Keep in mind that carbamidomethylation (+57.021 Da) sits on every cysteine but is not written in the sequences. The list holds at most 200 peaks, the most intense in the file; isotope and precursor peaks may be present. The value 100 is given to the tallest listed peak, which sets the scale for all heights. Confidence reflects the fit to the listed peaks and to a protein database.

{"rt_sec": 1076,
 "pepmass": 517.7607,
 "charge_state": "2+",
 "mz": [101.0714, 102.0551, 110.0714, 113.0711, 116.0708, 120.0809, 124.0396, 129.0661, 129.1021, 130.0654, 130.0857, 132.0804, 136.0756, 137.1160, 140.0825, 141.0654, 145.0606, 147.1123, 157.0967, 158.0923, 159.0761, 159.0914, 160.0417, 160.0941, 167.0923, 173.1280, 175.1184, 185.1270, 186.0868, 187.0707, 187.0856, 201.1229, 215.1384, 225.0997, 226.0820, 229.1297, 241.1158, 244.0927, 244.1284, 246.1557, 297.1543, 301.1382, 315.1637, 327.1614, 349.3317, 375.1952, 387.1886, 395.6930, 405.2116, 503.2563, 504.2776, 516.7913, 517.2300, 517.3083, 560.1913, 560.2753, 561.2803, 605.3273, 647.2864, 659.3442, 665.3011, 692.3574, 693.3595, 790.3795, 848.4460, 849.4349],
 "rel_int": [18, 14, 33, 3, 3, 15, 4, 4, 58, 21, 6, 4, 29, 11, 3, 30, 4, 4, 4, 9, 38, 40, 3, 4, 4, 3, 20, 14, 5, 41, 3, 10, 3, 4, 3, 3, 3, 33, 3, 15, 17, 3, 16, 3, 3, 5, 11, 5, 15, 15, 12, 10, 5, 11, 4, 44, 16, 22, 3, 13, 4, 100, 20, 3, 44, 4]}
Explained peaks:
ion	m/z
y1 +R(+10)	185.1270
y3 +GY	405.2116
y4 +V	504.2776
y5 +T	605.3273
y6 +S	692.3574
y8 +GV	848.4460
b2 +GE	187.0707
b3 +G	244.0927
b3-H2O	226.0820
a2	159.0761
int GV-CO	129.1021
int GV	157.0967
int TV-CO	173.1280
int TV	201.1229
int GVS	244.1284
imm. E	102.0551
imm. Y	136.0756
y6 iso1	693.3595
Rank 1: GEGVSTVGYR(+10)
Reliability: 99%
Modified residues: a heavy SILAC label on R10
Molecular formula: C37[13C]6H69N9[15N]4O16
Monoisotopic mass: 1033.5068 Da
Mass error: +0.1 ppm
Explained intensity: 49%
Backbone bonds with an ion: 7 of 9
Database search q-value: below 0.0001
Observed mass: 1033.507 Da

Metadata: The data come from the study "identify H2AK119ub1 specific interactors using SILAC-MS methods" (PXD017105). The biological material was derived from Homo sapiens. The proteins had been digested by trypsin. MS/MS on Q Exactive, fragmentation by HCD.